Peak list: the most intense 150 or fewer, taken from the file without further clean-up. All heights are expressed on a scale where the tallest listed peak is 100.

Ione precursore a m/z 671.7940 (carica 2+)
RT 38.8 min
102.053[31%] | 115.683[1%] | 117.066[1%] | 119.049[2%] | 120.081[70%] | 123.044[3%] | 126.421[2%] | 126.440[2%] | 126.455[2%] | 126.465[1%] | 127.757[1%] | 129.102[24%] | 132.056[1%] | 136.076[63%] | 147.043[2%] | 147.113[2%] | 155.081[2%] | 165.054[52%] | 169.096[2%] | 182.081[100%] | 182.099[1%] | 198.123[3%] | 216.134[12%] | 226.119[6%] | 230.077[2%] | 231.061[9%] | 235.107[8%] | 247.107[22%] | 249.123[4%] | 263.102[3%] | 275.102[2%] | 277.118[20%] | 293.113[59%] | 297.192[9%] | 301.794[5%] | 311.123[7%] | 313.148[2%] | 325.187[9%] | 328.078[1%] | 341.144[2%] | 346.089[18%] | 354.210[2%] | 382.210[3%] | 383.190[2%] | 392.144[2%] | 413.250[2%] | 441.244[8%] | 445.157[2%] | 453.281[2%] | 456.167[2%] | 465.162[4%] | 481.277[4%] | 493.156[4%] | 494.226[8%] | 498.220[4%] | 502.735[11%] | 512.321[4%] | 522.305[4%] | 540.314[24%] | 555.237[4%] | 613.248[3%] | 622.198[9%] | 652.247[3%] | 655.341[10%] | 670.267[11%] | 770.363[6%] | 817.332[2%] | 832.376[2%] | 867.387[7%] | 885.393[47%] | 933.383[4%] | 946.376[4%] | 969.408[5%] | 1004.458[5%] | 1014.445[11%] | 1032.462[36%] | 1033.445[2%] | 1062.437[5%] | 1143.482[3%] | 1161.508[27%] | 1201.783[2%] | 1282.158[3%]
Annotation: imm F at 120.081; imm Y at 136.076; int GP at 155.081; int PA at 169.096; y1 at 182.081; b2-H2O at 198.123; b2 at 216.134; int GPA at 226.119; int DD at 231.061; int DF-CO at 235.107; int FE-CO at 249.123; int DF at 263.102; int FE at 277.118; y2-H2O at 293.113; y2 at 311.123; int GPAV at 325.187; int DDD at 346.089; int KGPA at 354.210; int PAVD at 383.190; int DFE at 392.144; a5 at 413.250; b5 at 441.244; int VDDD at 445.157; int DDDF at 493.156; int PAVDD at 498.220; a6 at 512.321; b6-H2O at 522.305; b6 at 540.314; int PAVDDD at 613.248; b7 at 655.341; b8 at 770.363; b9-H2O at 867.387; b9 at 885.393; b10-H2O at 1014.445; b10 at 1032.462; b11 at 1161.508
Suggested sequence: SKGPAVDDDFEY, probability 0.99
Formula: C59H83N13O23
Matched intensity: 69%
Bond coverage: 8 of 11
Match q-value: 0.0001
Protein match: DNA ligase (SMACR_05315, A0A8S8ZWK2)
Organism: Sordaria macrospora
Observed mass: 1341.573 Da
Stretches of unproven order: S1-K2, G3-A5

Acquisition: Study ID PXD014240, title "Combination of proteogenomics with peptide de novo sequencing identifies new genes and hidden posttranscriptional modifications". The origin of the sample is Sordaria macrospora. Conditions of this sample: strain: R19027 (wild type); genotype: wild type; genome: PRJNA391581; material: mycelium; time: 7 days; medium: BMM liquid medium; method: trypsin digestion, pH 8. The enzyme used for digestion was trypsin.